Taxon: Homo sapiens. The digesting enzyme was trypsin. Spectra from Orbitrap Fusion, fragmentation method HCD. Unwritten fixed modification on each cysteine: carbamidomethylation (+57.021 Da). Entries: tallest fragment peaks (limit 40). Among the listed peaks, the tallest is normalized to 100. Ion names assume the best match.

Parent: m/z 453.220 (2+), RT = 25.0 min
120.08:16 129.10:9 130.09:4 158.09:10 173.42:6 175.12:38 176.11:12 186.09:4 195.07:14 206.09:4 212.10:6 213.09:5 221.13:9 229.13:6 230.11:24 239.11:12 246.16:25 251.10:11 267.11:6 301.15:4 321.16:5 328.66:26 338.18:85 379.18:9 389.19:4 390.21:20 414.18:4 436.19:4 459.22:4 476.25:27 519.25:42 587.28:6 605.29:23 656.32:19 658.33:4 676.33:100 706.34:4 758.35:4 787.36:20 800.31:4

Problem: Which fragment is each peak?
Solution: 175.12: y1 +R | 246.16: y2 +A | 476.25: y4 +TE | 605.29: y5 +E | 676.33: y6 +A | 230.11: b2 +TQ | 301.15: b3 +A | 158.09: y1-NH3 | 229.13: y2-NH3 | 459.22: y4-NH3 | 587.28: y5-H2O | 787.36: y7-NH3 | 212.10: b2-H2O | 213.09: b2-NH3

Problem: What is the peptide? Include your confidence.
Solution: TQAETEAR
Match confidence: 99%

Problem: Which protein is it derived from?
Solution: Protein CIP2A (CIP2A, Q8TCG1), residues 666 to 673.

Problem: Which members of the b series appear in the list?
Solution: b2 and b3.